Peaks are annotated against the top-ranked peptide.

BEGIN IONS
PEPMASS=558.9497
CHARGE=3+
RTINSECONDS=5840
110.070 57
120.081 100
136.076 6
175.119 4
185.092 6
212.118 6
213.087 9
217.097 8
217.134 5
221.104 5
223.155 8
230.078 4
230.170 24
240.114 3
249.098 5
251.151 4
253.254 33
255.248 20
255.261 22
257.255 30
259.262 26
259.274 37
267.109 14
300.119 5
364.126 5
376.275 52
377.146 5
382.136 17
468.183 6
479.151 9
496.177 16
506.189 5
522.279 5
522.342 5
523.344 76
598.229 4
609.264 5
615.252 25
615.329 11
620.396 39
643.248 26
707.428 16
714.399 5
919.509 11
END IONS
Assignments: immonium F at 120.081; y_2 at 523.344; immonium H at 110.070; y_1 at 376.275; y_3 at 620.396; b_5 at 643.248; a_5 at 615.252; whole tag at 230.170; int. DEH at 382.136; y_4 at 707.428; int. NDEH at 496.177; int. EH at 267.109; y_6 at 919.509; int. PD at 213.087; int. HI-CO at 223.155; int. SP at 185.092; int. EH-H2O at 249.098; int. DEH-H2O at 364.126; b_3 at 377.146; b_4 at 506.189; int. PDS at 300.119; int. HI at 251.151; int. ND at 230.078
Best hit: FNDEHIPDSPFK(+229.16) (secure)
Mods: a TMT 6/10/11-plex tag on K12
Molecular formula: C74[13C]4H112N17[15N]O23
Calculated monoisotopic mass: 1673.8252 Da
Explained intensity: 67%
Taxon: Mytilus galloprovincialis
Precursor neutral mass: 1673.827 Da
Residues the ladder does not order: F1-D3, P7-D8

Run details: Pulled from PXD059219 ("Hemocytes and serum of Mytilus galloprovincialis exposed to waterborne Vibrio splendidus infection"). The sample comes from Mytilus galloprovincialis. Experimental condition: run type: fraction series; material: hemocytes; tmt mix: 5 control and 5 Vibrio splendidus infected pools; fraction: high pH fraction 4. The protease here was trypsin. For these measurements the instrument was LTQ Orbitrap Elite.